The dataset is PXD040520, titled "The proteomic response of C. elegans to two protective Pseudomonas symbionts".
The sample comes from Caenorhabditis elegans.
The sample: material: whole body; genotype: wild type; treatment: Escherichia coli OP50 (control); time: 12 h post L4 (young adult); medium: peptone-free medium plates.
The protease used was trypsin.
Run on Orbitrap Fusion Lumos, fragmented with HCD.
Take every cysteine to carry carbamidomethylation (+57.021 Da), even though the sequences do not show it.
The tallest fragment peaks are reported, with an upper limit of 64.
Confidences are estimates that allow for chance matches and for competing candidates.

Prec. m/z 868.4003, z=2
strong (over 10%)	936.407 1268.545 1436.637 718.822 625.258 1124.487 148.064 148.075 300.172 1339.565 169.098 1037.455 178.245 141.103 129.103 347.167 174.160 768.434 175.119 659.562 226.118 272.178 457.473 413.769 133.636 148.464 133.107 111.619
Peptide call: LWPAGSSTPVDYDGDR [confident]
Modifications: none | Calculated monoisotopic mass: 1734.7849 Da | Intensity explained: 70% | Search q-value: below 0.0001 | Residues the ladder does not order: L1-W2, G5-S6, P9-D11, Y12-D13, G14-D15
Annotated peaks: {"int PA-CO": 141.103, "int PA": 169.098, "y1": 175.119, "int PAG": 226.118, "a2": 272.178, "b2": 300.172, "y3": 347.167, "y5": 625.258, "y14^2+": 718.822, "y8": 936.407, "y9": 1037.455, "y10": 1124.487, "y12": 1268.545, "y13": 1339.565, "y14": 1436.637}